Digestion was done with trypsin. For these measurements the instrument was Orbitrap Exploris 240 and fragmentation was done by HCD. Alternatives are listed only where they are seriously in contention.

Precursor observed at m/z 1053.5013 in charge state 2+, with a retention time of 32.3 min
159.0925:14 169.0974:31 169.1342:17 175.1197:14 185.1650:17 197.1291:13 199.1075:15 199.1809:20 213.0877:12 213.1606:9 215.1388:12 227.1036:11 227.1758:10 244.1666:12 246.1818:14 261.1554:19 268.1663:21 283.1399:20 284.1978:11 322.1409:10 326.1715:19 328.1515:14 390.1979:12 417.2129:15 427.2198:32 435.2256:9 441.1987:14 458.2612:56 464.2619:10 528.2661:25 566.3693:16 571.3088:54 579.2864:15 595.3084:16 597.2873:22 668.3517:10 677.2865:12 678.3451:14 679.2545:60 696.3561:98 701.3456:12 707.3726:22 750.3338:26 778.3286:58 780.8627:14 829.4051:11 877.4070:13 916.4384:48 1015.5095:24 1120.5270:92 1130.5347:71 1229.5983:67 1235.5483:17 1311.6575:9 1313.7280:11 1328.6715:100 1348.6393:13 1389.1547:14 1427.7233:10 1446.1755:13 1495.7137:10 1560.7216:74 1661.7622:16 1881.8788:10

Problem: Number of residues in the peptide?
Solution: 19 amino acid residues.

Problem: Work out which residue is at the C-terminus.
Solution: K, lysine.

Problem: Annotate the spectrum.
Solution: 246.1818 -> y2, 458.2612 -> y4, 701.3456 -> y6, 829.4051 -> y7, 916.4384 -> y8, 1015.5095 -> y9, 1130.5347 -> y10, 1229.5983 -> y11, 1328.6715 -> y12, 1427.7233 -> y13, 199.1075 -> b2, 328.1515 -> b3, 427.2198 -> b4, 528.2661 -> b5, 679.2545 -> b6, 778.3286 -> b7, 877.4070 -> b8, 1311.6575 -> y12-NH3, 1560.7216 -> y14-H2O, 780.8627 -> y14-H2O++, 1661.7622 -> y15-H2O, 750.3338 -> a7, 213.0877 -> internal-PD, 227.1036 -> internal-PE, 326.1715 -> internal-PEV, 677.2865 -> internal-PEVTC[+47.9847]V

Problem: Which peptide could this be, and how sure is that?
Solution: TPEVTC[+47.9847]VVVDVSQENPDVK
Reliability: 90%
Lower-ranked matches: -

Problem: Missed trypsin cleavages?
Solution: Missed sites: 0.

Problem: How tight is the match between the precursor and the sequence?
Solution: Against the calculated m/z of 1053.4990, the error is +2.2 ppm.

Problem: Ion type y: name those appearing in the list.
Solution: y2, y4, y6, y7, y8, y9, y10, y11, y12 and y13.

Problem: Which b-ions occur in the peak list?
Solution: b2, b3, b4, b5, b6, b7 and b8.